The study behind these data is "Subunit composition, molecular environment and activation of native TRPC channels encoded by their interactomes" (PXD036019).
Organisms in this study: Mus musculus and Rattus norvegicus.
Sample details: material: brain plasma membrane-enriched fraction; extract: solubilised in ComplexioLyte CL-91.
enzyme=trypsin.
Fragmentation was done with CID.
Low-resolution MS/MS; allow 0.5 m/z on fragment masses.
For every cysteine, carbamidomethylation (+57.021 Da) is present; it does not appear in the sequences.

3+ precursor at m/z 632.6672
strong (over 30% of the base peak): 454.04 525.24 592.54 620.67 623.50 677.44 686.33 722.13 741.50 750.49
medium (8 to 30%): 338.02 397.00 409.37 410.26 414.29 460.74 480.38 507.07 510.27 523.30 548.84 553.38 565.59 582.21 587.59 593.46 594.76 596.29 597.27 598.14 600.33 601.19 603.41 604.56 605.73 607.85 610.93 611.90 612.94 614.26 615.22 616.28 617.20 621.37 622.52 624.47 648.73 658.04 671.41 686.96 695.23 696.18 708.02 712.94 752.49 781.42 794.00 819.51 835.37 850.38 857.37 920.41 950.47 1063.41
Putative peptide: [Gln->pyro-Glu]-QATLGAGLPIATPCTTVNK
Certainty: near certain, 99%
Formula: C82H138N22O27S
Intensity explained: 35%
Backbone bonds with an ion: 9 of 18
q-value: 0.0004
Taxon: Rattus norvegicus
Peak assignments: 722.13 is y6; 410.26 is y7 2+ +P; 920.41 is y8 +T; 601.19 is y11 2+ +PIA; 658.04 is y12 2+ +L; 686.33 is y13 2+ +G; 750.49 is y15 2+ +GA; 857.37 is y17 2+ +TL; 397.00 is b4; 454.04 is b5 +G; 525.24 is b6 +A; 582.21 is b7 +G; 695.23 is b8 +L; 696.18 is b8 M+1